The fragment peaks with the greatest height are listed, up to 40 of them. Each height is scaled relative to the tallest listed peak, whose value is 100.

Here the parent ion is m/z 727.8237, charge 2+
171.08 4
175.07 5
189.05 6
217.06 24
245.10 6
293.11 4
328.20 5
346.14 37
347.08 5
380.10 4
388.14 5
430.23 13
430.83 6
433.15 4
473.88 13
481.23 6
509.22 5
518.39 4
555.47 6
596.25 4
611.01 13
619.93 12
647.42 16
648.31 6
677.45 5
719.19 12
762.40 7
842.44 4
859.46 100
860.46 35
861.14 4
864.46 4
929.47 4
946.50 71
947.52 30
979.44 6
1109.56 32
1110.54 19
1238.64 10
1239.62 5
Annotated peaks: 175.07 y1; 518.39 y4; 647.42 y5; 762.40 y6; 859.46 y7; 430.23 y7^2; 946.50 y8; 473.88 y8^2; 1109.56 y9; 555.47 y9^2; 1238.64 y10; 619.93 y10^2; 677.45 y11^2; 217.06 b2; 346.14 b3; 509.22 b4; 596.25 b5; 842.44 y7-NH3; 929.47 y8-NH3; 611.01 y10-H2O^2; 328.20 b3-H2O; 189.05 a2; 481.23 a4; 719.19 precursor-H2O^2; 648.31 y5 M+1; 860.46 y7 M+1; 947.52 y8 M+1; 1110.54 y9 M+1; 1239.62 y10 M+1
Interpretation: TDEYSPDENTKR 99%
Modifications: none
Precursor mass error: +0.5 ppm
Intensity explained: 91%
Bonds covered: 9 of 11
Observed mass: 1453.633 Da

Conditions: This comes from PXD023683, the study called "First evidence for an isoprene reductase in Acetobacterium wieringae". Experimental condition: organism: enrichment culture (Acetobacterium wieringae and Comamonas sp.); material: cells; medium: H2/bicarbonate minimal medium; treatment: no isoprene; time: 10 days. The proteins were cleaved with trypsin. Run on Orbitrap Fusion Lumos, fragmented with HCD. MS2 resolution: low (0.5 m/z tolerance).